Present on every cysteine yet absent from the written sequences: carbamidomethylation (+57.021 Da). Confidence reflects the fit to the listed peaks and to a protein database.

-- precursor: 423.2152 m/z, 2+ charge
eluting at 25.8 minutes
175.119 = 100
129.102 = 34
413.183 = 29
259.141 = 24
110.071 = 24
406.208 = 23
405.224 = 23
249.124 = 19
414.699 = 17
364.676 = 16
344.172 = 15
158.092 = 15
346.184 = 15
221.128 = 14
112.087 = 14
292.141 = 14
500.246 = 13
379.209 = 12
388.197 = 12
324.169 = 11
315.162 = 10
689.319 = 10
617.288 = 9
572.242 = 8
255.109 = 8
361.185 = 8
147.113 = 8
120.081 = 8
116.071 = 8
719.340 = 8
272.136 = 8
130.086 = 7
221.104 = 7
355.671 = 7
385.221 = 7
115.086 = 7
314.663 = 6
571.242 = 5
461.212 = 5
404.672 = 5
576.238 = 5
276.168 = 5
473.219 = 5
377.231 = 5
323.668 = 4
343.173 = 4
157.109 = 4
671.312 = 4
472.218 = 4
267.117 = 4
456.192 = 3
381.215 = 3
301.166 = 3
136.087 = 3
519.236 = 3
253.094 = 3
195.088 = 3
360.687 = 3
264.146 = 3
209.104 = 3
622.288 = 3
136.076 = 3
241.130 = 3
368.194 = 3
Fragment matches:
175.119 y1
346.184 y3
461.212 y4
576.238 y5
689.319 y6
385.221 b3
500.246 b4
671.312 b6
157.109 y1-H2O
158.092 y1-NH3
368.194 b3-NH3
414.699 p-NH3^2
112.087 Imm-R-NH3
First choice: RLDDNGR
Est. probability: 0.95
Close rivals: nothing close
Modified residues: none
Molecular formula: C32H56N14O13
Share of listed intensity explained: 31%

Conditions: Enzymatic digestion was performed using trypsin. The fragmentation method was HCD, and the measurements were made on Orbitrap Exploris 480.